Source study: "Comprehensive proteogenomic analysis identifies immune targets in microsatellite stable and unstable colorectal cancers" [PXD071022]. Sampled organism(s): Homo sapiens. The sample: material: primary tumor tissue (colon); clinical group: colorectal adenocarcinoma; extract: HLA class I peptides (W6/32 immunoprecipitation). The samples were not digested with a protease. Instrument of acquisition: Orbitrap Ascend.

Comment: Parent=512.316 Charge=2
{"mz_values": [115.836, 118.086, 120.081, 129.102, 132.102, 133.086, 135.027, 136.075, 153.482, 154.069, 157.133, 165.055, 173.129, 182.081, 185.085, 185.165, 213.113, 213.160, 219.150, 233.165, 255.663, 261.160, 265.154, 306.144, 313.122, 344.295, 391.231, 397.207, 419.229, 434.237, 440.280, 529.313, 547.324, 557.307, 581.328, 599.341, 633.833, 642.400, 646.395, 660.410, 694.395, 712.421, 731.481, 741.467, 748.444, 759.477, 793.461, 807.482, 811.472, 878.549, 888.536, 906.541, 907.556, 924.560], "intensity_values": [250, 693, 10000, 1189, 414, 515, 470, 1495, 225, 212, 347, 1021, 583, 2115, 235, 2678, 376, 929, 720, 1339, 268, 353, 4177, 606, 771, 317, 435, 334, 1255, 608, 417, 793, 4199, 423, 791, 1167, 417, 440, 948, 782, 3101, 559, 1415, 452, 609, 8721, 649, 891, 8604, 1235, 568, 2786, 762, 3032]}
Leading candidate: VLKTGFLFV [0.99]
Mods: none; Elemental formula: C52H82N10O11; Monoisotopic mass: 1022.6165 Da; Source protein: Splicing factor 3B subunit 3 (SF3B3, Q15393); Species: Homo sapiens
Fragment ions:
ion	m/z
y1	118.086
immonium F	120.081
a2	185.165
b2	213.160
internal FL-CO	233.165
internal FL	261.160
y2	265.154
internal TGF	306.144
internal TGFL	419.229
internal KTGF	434.237
b6	646.395
a7	731.481
b7-H2O	741.467
b7	759.477
y7-H2O	793.461
y7	811.472
a8	878.549
b8-H2O	888.536
b8	906.541
y8	924.560